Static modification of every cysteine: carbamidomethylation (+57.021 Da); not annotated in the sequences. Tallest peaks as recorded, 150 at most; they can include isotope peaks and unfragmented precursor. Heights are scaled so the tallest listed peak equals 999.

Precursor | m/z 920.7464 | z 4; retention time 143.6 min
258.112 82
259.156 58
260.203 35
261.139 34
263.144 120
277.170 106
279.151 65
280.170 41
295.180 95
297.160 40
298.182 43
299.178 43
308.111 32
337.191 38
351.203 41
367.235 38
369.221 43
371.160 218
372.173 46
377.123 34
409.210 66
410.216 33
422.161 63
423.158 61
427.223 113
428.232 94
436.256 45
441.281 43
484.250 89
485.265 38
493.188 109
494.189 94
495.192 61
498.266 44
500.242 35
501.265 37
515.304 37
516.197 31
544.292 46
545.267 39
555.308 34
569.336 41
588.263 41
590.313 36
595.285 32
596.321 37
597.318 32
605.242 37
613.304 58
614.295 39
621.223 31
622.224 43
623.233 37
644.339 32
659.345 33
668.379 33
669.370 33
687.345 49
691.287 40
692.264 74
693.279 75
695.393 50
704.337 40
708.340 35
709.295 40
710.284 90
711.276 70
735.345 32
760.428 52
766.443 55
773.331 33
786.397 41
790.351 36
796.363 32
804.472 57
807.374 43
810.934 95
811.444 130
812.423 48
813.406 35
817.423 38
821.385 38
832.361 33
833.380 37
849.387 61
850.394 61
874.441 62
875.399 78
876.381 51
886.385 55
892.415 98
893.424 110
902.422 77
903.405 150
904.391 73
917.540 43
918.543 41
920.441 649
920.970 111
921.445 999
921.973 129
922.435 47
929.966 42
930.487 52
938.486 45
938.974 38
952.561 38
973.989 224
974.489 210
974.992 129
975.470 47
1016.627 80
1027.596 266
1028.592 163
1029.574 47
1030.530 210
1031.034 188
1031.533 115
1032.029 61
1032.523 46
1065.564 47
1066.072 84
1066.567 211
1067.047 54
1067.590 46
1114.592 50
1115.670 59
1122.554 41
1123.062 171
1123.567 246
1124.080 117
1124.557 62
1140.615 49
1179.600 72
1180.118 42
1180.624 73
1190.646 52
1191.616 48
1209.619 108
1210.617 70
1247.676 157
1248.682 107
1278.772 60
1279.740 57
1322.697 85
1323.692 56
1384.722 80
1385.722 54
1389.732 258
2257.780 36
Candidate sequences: {"(ac)-AAGELEGGKPLSGLLNALAQDTFHGYPGITEELLR": "90%"}
Chemical formula: C164H259N43O53 | Protein match: COMM domain-containing protein 1 (COMMD1, Q8N668) | Location: 2-36 | Species: Homo sapiens | Order not shown by the fragments: A1-E4, E6-L11, S12-G13, N16-A17, D21-F23, P27-I29, T30-R35
Fragment annotation: int AGE = 258.112, b4 = 371.160, b5 = 484.250, int EELL = 485.265, b6-H2O = 595.285, y18+++ = 687.345, y6 = 760.428, b17++ = 810.934, y15++ = 874.441, y16-NH3++ = 929.966, y16++ = 938.486, y17++ = 973.989, y17++ iso1 = 974.489, y17++ iso2 = 974.992, y9 = 1027.596, y9 iso1 = 1028.592, y18++ = 1030.530, y18++ iso1 = 1031.034, y18++ iso2 = 1031.533, y18++ iso3 = 1032.029, b11 = 1065.564, b22-H2O++ = 1066.072, b22-NH3++ = 1066.567, y20++ = 1123.062, y20++ iso1 = 1123.567, y21++ = 1179.600, y10 = 1190.646, b13-H2O = 1191.616, b13 = 1209.619, b13 iso1 = 1210.617, y11 = 1247.676, y11 iso1 = 1248.682, b14 = 1322.697, b14 iso1 = 1323.692, y12 = 1384.722, y12 iso1 = 1385.722

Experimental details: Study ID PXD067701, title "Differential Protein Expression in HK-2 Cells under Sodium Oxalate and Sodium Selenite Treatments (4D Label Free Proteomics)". organism=Homo sapiens. The sample: strain: HK-2; material: cells; treatment: sodium oxalate. The protease used was trypsin. Mass spectrometer Q Exactive, fragmentation HCD.